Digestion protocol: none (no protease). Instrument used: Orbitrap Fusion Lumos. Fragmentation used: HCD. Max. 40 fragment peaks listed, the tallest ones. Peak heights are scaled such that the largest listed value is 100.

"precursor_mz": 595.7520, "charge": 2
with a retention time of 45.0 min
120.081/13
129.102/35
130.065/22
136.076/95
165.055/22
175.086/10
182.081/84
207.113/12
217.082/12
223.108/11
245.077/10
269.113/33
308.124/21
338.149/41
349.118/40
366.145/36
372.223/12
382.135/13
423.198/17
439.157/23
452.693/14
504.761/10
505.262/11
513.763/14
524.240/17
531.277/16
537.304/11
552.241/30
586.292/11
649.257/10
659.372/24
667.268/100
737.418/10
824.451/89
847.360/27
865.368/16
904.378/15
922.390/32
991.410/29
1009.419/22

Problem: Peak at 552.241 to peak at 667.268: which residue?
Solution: Spacing 115.027 -> aspartate (D), residue mass 115.027.

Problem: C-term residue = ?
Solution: Tyrosine, i.e. Y.

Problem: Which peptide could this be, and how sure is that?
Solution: DEHGIDPTGSY
Probability: 99%
Other possibilities: none found

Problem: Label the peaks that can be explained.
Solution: 136.076 -> immonium Y, 182.081 -> y1, 217.082 -> a2, 245.077 -> b2, 269.113 -> y2, 308.124 -> y3-H2O, 382.135 -> b3, 423.198 -> int(HGID), 439.157 -> b4, 452.693 -> b9-H2O²⁺, 524.240 -> y5, 552.241 -> b5, 649.257 -> b6-H2O, 667.268 -> b6, 847.360 -> b8-H2O, 865.368 -> b8, 904.378 -> b9-H2O, 922.390 -> b9, 991.410 -> b10-H2O, 1009.419 -> b10

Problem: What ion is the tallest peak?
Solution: Assignment for m/z 667.268: b6, i.e. the first 6 residues (DEHGID), charge 1+.

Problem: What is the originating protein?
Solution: Tubulin beta-2A chain (TUBB2A, Q13885), residues 26 to 36 (shared; other genes: 1).

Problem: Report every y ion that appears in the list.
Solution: y1, y2 and y5.